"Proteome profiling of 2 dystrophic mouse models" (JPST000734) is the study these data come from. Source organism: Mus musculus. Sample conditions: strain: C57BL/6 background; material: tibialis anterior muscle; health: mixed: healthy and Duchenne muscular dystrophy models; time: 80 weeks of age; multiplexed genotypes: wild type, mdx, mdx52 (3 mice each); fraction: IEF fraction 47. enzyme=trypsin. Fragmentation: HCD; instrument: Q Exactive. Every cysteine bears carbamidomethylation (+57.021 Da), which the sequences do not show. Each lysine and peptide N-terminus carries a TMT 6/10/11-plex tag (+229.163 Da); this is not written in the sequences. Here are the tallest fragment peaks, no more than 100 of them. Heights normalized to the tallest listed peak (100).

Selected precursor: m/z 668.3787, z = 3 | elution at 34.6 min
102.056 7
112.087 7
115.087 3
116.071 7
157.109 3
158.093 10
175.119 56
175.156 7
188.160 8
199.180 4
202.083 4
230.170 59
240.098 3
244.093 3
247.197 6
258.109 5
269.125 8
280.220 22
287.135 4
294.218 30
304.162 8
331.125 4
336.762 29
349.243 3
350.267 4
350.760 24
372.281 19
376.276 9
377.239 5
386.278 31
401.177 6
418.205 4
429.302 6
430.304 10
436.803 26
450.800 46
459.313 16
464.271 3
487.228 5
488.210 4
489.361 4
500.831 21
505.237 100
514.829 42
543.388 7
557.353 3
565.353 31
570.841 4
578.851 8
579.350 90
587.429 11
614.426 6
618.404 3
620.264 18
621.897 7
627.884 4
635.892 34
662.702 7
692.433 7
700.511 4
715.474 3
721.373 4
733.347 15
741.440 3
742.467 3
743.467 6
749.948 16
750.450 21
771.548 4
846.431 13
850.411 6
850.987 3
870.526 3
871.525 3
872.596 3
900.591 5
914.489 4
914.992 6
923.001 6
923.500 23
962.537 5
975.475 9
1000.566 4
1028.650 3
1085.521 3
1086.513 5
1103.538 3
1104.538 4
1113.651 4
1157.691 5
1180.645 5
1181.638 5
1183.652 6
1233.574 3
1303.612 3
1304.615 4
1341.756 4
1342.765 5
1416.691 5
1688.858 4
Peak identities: 175.119 = y1 +R, 304.162 = y2 +E, 418.205 = y3 +N, 505.237 = y4 +S, 620.264 = y5 +D, 733.347 = y6 +L, 846.431 = y7 +L, 975.475 = y8 +E, 1103.538 = y9 +Q, 1303.612 = y11 +AE, 1416.691 = y12 +L, 587.429 = b1 +K, 294.218 = b1^2, 700.511 = b2 +L, 350.760 = b2^2, 771.548 = b3 +A, 386.278 = b3^2, 900.591 = b4 +E, 450.800 = b4^2, 1028.650 = b5 +Q, 514.829 = b5^2, 1157.691 = b6 +E, 579.350 = b6^2, 635.892 = b7^2 +L, 692.433 = b8^2 +L, 749.948 = b9^2 +D, 157.109 = y1-H2O, 158.093 = y1-NH3, 287.135 = y2-NH3, 401.177 = y3-NH3, 487.228 = y4-H2O, 488.210 = y4-NH3, 1085.521 = y9-H2O, 1086.513 = y9-NH3, 570.841 = b6-NH3^2, 741.440 = b9-NH3^2, 872.596 = a4, 662.702 = prec-NH3^3, 202.083 = internal SN, 240.098 = internal EQ-H2O, 244.093 = internal NE, 258.109 = internal EQ, 331.125 = internal SNE, 102.056 = E immonium, 112.087 = R-NH3 immonium, 230.170 = whole tag, 750.450 = b9^2 M+1, 1104.538 = y9 M+1, 1304.615 = y11 M+1
Putative IDs:
  KLAEQELLDSNER (99%)
Modified residues: only the fixed ones
Theoretical neutral mass: 2002.1101 Da
Explained intensity: 65%
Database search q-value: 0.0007
Protein match: Myosin-3 (Myh3, P13541)
Residues: 1701-1713
Precursor neutral mass: 2002.114 Da
Stretches of unproven order: none